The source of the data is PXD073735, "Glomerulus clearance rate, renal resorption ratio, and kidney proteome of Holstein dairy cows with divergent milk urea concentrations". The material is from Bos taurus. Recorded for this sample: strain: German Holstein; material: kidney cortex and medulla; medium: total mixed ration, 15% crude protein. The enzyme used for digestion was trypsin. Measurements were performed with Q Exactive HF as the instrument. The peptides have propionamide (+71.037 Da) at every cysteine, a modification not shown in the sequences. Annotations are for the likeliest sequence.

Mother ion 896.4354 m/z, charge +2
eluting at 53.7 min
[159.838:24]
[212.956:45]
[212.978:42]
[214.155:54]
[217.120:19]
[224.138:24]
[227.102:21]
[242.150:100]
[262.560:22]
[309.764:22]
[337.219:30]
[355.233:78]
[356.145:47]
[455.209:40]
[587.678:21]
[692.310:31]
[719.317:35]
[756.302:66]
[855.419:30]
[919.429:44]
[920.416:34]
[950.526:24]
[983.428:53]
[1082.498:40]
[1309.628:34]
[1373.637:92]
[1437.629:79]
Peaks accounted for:
mz,ion
756.302,y6
983.428,y9
1082.498,y10
1437.629,y13
719.317,y13 2+
242.150,b2
355.233,b3
919.429,y9-CH4SO
1373.637,y13-CH4SO
224.138,b2-H2O
337.219,b3-H2O
214.155,a2
227.102,internal PE
356.145,internal PEE
Peptide call: QLLPEEVGAVGM(ox)ETM(ox)R
Certainty: 0.90
Also possible: none
Modifications: oxidation on M12 and oxidation on M15
Formula: C74H126N20O27S2
Calculated mass: 1790.8543 Da
Matched intensity: 66%
Bond coverage: 5 of 15
Protein's organism: Bos taurus